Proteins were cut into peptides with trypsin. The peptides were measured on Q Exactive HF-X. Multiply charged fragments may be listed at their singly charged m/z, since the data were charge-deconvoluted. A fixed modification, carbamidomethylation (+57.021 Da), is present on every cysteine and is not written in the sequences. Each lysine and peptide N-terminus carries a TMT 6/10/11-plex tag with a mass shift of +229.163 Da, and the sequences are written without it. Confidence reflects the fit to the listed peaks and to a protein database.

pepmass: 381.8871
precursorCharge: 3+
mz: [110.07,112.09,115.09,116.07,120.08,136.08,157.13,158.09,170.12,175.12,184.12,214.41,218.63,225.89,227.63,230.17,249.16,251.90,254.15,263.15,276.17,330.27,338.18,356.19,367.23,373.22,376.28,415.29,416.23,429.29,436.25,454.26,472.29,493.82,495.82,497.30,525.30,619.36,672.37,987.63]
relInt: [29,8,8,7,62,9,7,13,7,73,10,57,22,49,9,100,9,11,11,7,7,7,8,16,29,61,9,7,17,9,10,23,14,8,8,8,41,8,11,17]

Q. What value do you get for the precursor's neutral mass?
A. Taking the proton mass 1.00728 off the m/z and then multiplying by 3 gives 1142.639 Da.

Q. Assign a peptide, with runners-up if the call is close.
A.
* HSAFVPTR: secure, 99%

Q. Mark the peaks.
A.
110.07	Imm-H
112.09	Imm-R-NH3
120.08	Imm-F
158.09	y1-NH3
175.12	y1
184.12	b1 2+
218.63	b2-H2O 2+
227.63	b2 2+
230.17	tag ion
254.15	b3-H2O 2+
263.15	b3 2+
276.17	y2
356.19	y3-NH3
367.23	b1
373.22	y3
436.25	b2-H2O
454.26	b2
472.29	y4
497.30	a3
525.30	b3
619.36	y5
672.37	b4

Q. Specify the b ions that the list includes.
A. b1, b2, b3 and b4.